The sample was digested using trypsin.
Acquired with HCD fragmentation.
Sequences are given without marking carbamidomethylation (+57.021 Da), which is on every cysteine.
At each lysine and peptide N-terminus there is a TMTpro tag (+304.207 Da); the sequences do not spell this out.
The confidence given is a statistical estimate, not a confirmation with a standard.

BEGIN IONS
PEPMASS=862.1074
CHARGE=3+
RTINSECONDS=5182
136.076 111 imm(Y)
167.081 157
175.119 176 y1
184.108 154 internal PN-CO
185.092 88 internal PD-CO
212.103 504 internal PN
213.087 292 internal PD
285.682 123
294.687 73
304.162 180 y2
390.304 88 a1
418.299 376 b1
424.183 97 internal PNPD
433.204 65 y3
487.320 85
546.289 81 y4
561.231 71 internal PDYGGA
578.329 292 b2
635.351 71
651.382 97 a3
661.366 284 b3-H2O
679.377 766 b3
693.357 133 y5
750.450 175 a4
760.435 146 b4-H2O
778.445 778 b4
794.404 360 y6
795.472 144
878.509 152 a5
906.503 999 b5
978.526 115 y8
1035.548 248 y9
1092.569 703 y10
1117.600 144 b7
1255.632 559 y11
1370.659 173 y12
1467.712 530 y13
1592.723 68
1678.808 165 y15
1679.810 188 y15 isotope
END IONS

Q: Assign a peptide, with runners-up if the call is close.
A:
1. ICTVQPNPDYGGAITFLEER (almost certain, 99%)